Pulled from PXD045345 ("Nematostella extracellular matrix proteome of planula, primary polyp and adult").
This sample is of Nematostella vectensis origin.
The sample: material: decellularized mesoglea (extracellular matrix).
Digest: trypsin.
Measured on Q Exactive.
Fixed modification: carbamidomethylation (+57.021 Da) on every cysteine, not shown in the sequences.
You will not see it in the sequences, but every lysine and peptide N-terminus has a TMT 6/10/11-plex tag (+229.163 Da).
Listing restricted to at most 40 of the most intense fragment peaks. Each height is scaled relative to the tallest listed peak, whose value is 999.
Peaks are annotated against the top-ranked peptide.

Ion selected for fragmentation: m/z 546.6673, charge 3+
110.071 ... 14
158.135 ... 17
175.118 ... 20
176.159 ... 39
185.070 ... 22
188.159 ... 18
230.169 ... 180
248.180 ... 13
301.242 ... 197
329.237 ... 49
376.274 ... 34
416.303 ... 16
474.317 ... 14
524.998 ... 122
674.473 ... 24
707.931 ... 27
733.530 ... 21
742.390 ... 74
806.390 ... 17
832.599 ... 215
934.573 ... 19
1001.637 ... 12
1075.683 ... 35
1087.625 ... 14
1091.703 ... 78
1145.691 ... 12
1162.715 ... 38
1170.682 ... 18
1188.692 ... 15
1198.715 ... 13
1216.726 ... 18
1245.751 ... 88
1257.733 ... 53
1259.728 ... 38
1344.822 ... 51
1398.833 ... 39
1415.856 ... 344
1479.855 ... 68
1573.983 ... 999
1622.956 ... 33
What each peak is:
376.27  y1
733.53  y2
832.60  y3
474.32  y4^2
1075.68  y5
1162.72  y6
329.24  b1
806.39  b5
1145.69  y6-17
1245.75  y7-64
742.39  b5-64
1198.72  b7-64
301.24  a1
230.17  tag ion
Call: VM(ox)SQDVKK
Confidence: firm
Chemical formula: C63[13C]12H131N14[15N]3O20S
Monoisotopic mass: 1636.9791 Da
Explained intensity: 32%
Bonds covered: 7 of 7
Observed mass: 1636.980 Da